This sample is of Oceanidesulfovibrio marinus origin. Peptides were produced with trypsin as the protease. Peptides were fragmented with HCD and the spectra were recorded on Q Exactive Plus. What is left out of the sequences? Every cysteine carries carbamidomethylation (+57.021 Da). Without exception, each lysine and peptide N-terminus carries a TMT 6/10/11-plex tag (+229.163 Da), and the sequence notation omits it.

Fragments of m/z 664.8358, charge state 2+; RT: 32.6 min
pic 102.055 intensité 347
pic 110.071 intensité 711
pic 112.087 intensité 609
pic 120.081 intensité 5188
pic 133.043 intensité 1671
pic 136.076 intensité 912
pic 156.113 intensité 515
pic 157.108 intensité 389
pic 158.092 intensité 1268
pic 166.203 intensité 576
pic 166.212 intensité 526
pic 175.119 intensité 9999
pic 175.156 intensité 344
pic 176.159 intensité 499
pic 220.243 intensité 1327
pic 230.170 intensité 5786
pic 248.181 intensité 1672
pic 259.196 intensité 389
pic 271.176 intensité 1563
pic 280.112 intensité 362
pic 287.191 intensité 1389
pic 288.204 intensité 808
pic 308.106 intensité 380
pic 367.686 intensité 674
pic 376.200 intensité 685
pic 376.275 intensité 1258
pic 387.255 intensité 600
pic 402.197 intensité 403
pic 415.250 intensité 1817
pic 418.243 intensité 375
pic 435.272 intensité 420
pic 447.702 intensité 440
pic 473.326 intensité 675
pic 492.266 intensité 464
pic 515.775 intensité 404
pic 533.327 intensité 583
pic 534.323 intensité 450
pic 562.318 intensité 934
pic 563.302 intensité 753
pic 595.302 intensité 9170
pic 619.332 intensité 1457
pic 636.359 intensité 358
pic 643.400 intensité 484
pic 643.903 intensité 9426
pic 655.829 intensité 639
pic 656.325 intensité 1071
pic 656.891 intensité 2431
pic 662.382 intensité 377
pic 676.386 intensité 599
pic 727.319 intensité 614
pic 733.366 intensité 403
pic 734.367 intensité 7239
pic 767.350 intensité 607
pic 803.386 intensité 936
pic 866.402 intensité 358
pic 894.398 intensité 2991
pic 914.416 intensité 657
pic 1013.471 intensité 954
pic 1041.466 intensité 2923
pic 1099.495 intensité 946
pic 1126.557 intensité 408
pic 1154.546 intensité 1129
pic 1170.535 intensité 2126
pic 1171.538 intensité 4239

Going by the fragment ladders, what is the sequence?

The neutral mass is 1327.657 Da for the 2+ precursor at m/z 664.8358.

y ladder as read from the C-terminus, with water plus a proton (19.018) as the base:
y1 175.119: +156.101 = R
y2 288.204: +113.085 = L/I
y3 435.272: +147.068 = F
y4 595.302: +160.030 = C(+57.02)
y6 767.350: +172.048 = a gap, perhaps D + G
y7 914.416: +147.066 = F
Difference between MH+ and the last y ion: 414.25 = a gap, perhaps A + N, or G + Q, after taking off the terminal +229.16

From the N-terminus, the b series, with one proton (1.007) as its origin:
b1 287.191: +286.184 = G with the terminal +229.16
b2 415.250: +128.059 = Q
b3 562.318: +147.068 = F
b5 734.367: +172.049 = a gap, perhaps D + G
b6 894.398: +160.031 = C(+57.02)
b7 1041.466: +147.068 = F
b8 1154.546: +113.080 = L/I
Subtracting water and the last b ion from MH+: 156.11 = R

Partial sequence: GQF<172.049>CFLR. I and L are not distinguished.

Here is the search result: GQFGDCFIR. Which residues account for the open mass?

- GD: calculated 172.048, observed 172.049
Whole peptide: calculated 1327.655 Da, measured 1327.657.

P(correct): 99%
Interpreted peaks:
112.087: imm R-NH3
120.081: imm F
133.043: imm C(cam)
157.108: y1-H2O
158.092: y1-NH3
175.119: y1
230.170: whole tag
259.196: a1
271.176: y2-NH3
280.112: internal-CF-CO
287.191: b1
288.204: y2
308.106: internal-CF
387.255: a2
415.250: b2
418.243: y3-NH3
435.272: y3
534.323: a3
562.318: b3
595.302: y4
655.829: precursor-H2O^2+
656.325: precursor-NH3^2+
734.367: b5
767.350: y6
866.402: a6
894.398: b6
914.416: y7
1013.471: a7
1041.466: b7
1126.557: a8
1154.546: b8